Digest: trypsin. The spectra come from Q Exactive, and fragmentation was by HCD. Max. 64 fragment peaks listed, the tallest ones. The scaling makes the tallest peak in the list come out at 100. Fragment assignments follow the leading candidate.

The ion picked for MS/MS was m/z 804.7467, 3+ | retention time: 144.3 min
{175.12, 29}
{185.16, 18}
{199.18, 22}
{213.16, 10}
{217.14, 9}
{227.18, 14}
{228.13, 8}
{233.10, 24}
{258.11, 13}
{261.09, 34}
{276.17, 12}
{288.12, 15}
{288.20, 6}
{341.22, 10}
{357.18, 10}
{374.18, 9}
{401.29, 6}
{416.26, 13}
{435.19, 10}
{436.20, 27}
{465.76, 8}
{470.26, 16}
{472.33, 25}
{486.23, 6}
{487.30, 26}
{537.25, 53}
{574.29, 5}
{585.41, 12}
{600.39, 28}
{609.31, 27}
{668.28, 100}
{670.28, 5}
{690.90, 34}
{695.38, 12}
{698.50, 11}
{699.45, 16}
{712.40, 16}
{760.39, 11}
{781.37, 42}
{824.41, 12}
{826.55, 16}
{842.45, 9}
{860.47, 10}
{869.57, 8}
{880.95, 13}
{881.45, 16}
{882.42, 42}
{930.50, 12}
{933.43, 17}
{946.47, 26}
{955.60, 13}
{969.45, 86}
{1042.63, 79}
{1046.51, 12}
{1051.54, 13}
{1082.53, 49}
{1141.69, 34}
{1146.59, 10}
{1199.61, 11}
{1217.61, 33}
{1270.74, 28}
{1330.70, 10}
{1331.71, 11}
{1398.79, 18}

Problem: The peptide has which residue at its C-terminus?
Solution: Arginine (R)

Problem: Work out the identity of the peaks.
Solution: 668.28 (y5+) | 969.45 (y8+) | 537.25 (y4+) | 1082.53 (y9+) | 882.42 (y7+) | 781.37 (y6+) | 1217.61 (b12+) | 175.12 (y1+) | 436.20 (y3+) | 233.10 (internal MT) | 199.18 (a2+) | 712.40 (b7+) | 288.12 (internal ATD) | 227.18 (b2+) | 276.17 (y2+) | 930.50 (b9+) | 695.38 (b7-NH3+) | 1331.71 (b13+ M+1) | 1199.61 (b12-H2O+) | 1330.70 (b13+) | 435.19 (internal FATD) | 842.45 (b8-NH3+)

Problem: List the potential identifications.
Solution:
  LLSQGNVFATDAIISTLMTC[Carbamidomethyl]TR: 0.99